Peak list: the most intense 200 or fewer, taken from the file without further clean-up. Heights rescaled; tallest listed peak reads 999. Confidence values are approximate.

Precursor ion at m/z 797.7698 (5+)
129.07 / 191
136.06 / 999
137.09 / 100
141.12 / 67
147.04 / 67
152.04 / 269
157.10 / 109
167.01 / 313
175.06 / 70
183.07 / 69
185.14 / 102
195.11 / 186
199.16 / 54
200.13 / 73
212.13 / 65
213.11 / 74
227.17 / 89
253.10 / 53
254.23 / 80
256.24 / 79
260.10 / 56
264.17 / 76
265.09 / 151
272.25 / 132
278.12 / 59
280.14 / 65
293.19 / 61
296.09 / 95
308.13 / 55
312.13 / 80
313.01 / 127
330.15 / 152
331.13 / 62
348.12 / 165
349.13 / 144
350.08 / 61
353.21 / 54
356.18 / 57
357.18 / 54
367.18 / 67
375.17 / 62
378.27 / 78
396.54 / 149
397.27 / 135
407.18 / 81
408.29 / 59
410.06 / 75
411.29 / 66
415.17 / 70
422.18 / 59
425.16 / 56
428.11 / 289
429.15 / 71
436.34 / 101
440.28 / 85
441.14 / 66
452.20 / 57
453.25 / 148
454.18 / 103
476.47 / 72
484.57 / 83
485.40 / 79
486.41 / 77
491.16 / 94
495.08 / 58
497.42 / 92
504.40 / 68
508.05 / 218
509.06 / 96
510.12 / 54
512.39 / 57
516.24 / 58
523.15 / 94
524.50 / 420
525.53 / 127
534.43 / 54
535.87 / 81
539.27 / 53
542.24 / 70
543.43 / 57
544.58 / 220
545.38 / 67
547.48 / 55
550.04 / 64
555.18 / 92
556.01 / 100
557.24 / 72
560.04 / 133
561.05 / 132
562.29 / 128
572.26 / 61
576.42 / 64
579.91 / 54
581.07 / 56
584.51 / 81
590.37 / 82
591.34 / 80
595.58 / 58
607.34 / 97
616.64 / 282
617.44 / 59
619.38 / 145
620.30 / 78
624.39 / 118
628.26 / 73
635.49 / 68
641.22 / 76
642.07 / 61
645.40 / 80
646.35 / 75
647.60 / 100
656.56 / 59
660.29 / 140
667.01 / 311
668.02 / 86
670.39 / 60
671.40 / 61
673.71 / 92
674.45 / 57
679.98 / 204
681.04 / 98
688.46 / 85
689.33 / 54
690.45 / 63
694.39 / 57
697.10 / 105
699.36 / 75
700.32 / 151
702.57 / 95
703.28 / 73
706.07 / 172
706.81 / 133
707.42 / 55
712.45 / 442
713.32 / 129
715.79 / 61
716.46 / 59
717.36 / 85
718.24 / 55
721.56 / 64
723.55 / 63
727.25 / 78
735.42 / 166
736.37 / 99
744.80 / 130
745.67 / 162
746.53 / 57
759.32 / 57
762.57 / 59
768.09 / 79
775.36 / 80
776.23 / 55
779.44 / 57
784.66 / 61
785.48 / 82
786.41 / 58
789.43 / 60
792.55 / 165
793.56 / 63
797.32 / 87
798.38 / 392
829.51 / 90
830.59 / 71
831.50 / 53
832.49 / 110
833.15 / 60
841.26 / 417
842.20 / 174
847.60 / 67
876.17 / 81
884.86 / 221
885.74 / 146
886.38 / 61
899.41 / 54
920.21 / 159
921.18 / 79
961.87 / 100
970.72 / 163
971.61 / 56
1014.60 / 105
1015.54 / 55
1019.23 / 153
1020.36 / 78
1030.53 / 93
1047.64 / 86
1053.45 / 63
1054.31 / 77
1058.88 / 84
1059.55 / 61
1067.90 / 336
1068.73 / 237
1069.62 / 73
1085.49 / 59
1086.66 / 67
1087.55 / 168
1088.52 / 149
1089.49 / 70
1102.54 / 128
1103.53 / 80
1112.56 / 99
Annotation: 175.06 -> y1, 272.25 -> y2, 624.39 -> y5, 792.55 -> y7, 1047.64 -> y10, 524.50 -> y10^2, 667.01 -> y13^2, 841.26 -> y16^2, 920.21 -> y18^2, 970.72 -> y19^2, 1019.23 -> y20^2, 185.14 -> b2, 167.01 -> b2-H2O, 660.29 -> b6-H3PO4, 1112.56 -> b10-H3PO4, 793.56 -> y7 isotope
Interpretation: IAKT[+79.9663]PS[+79.9663]PPEEPS[+79.9663]PLPS[+79.9663]PTASPNHTLAPASPAPVRPR
Confidence: fairly high, 85%
Alternatives: IAKT[+79.9663]PS[+79.9663]PPEEPS[+79.9663]PLPSPT[+79.9663]ASPNHTLAPASPAPVRPR - very low, 5%
Modified residues: phosphorylation on T4, phosphorylation on S6, phosphorylation on S12 and phosphorylation on S16; Elemental formula: C163H266N46O62P4; Calculated mass: 3983.8026 Da; Share of listed intensity explained: 14%; Backbone bonds with an ion: 11 of 35; Protein: Amphiphysin (Amph, Q7TQF7); Measured neutral mass: 3983.813 Da

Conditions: The sample analysed here came from Mus musculus. The measurements were made on Orbitrap Fusion Lumos. Fragment m/z values are accurate only to about 0.5.